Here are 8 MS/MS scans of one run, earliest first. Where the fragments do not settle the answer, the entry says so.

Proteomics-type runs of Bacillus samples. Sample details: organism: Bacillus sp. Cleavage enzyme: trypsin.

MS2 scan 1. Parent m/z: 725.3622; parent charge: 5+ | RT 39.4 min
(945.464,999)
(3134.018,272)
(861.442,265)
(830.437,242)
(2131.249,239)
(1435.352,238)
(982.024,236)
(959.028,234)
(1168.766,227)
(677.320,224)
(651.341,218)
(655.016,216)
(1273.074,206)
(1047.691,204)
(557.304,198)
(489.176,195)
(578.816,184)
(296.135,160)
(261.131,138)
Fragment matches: none
Assignment: no peptide assigned

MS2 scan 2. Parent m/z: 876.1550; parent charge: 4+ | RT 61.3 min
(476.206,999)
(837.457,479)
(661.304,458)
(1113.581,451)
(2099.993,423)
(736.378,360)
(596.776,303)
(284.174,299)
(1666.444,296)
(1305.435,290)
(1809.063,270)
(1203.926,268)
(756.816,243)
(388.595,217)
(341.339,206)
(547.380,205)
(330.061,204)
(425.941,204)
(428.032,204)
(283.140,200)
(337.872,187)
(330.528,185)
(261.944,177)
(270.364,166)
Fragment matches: {"int. PNA": 283.14, "y2": 284.17, "b9^2+": 476.21, "b11^2+": 596.78, "b12^2+": 661.30, "y8": 837.46}
Assignment: HNAAHAFSDLQEMAASDC[Carbamidomethyl]FDAVYIASPNALHK, about even, 60%; something unlisted, about even, 40%

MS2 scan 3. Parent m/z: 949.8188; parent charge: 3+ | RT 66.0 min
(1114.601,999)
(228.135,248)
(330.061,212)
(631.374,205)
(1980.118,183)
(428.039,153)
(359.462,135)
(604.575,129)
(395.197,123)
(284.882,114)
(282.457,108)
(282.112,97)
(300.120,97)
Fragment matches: {"b2": 228.14, "int. PDS": 300.12, "y7": 631.37, "y12": 1114.60}
Assignment: LNLSTSTVYVSNGFSYPDSIAGATLAAK, about even, 60%; something unlisted, about even, 40%

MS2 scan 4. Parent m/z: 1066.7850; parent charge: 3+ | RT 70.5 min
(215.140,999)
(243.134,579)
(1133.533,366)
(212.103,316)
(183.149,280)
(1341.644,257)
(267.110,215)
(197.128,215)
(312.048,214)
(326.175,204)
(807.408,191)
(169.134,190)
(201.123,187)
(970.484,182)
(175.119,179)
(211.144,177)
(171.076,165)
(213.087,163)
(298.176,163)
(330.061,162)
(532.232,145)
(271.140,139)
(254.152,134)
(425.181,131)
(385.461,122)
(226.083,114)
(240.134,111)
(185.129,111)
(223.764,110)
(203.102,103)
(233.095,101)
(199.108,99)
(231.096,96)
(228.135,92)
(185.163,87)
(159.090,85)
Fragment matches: none
Assignment: unknown

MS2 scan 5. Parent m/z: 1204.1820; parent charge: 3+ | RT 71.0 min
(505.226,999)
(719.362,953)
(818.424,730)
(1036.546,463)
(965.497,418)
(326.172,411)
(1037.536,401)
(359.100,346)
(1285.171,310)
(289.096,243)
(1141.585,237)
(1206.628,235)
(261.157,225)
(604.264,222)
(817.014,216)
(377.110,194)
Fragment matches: {"y2": 261.16, "int. AC[Carbamidomethyl]G": 289.10, "int. PDI": 326.17, "b3-H2O": 359.10, "b3": 377.11, "y4": 505.23, "int. PDIYD": 604.26, "y6": 719.36, "y7": 818.42, "y8": 965.50, "y9": 1036.55, "y11": 1206.63}
Assignment: DTC[Carbamidomethyl]IAC[Carbamidomethyl]GAC[Carbamidomethyl]GAAAPDIYDYDDEGIAFVTLDENK, highly likely, 90%

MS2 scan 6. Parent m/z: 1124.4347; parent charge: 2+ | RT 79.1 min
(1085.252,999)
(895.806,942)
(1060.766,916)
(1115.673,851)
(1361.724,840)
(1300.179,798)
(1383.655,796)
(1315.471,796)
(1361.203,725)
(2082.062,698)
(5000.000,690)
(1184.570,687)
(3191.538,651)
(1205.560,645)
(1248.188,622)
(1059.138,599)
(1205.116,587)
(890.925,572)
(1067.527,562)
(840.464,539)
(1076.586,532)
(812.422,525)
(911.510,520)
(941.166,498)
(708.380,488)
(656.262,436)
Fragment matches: none
Assignment: unknown

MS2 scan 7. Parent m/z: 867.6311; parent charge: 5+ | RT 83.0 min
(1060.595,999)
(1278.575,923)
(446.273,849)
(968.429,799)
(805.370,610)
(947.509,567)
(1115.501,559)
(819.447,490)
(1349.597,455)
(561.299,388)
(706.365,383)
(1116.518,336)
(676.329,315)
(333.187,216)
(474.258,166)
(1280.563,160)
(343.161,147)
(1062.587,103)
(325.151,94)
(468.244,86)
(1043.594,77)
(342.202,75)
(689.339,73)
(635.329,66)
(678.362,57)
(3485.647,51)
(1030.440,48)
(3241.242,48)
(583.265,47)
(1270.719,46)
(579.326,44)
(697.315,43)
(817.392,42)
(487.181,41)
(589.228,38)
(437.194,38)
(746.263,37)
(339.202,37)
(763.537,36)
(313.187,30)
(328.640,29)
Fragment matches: {"b3": 313.19, "int. VEN-H2O": 325.15, "y3": 333.19, "int. QLP": 339.20, "int. IID": 342.20, "int. VEN": 343.16, "y4": 446.27, "int. PIGAE": 468.24, "b9^2+": 474.26, "y5": 561.30, "b11^2+": 579.33, "b6": 635.33, "y6": 676.33, "b7-NH3": 689.34, "b7": 706.37, "y7": 805.37, "b8": 819.45, "b9": 947.51, "y8": 968.43, "b10": 1060.60, "y9": 1115.50, "b12": 1270.72, "y10": 1278.58, "y11": 1349.60}
Assignment: LQANAHAIQLPIGAEDNFEGIIDLVENVAYFYEDDLGTR, highly likely, 90%

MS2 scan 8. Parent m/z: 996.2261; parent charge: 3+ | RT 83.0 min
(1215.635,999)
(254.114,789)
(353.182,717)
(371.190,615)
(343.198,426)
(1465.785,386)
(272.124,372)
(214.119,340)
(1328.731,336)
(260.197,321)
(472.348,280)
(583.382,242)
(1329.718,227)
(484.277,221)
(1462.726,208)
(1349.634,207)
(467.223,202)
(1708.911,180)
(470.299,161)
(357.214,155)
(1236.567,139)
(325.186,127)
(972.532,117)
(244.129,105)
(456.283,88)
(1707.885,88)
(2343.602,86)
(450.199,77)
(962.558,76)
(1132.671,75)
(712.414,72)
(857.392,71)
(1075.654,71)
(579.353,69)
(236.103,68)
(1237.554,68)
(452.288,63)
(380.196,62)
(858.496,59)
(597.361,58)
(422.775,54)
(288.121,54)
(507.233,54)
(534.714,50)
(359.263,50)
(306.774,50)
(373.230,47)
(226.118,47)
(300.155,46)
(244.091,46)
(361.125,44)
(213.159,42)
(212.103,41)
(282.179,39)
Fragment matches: {"b2": 214.12, "int. SGV-H2O": 226.12, "int. SGV": 244.13, "int. PSS-H2O": 254.11, "y2": 260.20, "int. PSS": 272.12, "int. ADL": 300.16, "int. LSGV": 357.21, "y3": 359.26, "int. PSSV": 371.19, "b4-H2O": 380.20, "b5-H2O": 467.22, "y4": 472.35, "int. PSSVI": 484.28, "int. PSSVIL": 597.36, "y7-NH3": 712.41, "y8": 858.50, "y9": 972.53, "y11": 1215.64, "y12": 1328.73, "y13": 1465.79, "y15": 1707.89}
Assignment: VNPSSVILSGVLLLEHLGWNEAADLVIK, highly likely, 90%